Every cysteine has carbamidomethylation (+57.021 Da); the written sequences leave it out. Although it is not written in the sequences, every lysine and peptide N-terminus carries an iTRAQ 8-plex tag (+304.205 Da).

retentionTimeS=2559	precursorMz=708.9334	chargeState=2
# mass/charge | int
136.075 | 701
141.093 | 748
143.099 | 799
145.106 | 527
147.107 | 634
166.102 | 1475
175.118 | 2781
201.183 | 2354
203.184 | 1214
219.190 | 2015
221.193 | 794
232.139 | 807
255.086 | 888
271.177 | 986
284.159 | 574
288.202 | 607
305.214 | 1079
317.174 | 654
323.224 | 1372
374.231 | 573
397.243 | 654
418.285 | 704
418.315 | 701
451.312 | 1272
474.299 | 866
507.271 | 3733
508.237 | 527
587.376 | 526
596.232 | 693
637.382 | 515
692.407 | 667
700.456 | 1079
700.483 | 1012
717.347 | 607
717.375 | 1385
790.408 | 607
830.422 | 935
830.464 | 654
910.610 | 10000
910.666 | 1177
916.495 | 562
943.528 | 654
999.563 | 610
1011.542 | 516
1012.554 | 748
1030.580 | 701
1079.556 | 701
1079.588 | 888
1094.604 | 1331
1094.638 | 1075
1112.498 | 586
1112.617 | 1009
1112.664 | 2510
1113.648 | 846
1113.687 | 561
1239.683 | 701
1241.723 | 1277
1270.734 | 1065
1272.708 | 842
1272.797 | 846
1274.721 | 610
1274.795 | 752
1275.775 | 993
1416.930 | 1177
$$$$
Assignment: SDPSVLLLLR
Confidence in the match: probable
Modifications: only the fixed ones
Source protein: C2 domain-containing protein (CPNE7, A0ABI7VQV4)
Order not shown by the fragments: S1-D2, P3-L8
Identified fragments: 175.118 y1, 288.202 y2, 910.610 y8, 507.271 b2, 271.177 y2-NH3, 284.159 internal PSV, 397.243 internal PSVL, 305.214 cleaved tag

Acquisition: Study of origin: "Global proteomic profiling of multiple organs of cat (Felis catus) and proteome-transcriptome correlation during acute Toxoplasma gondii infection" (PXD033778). The sample under study is from Felis catus. Digestion enzyme: trypsin. Recorded on TripleTOF 5600.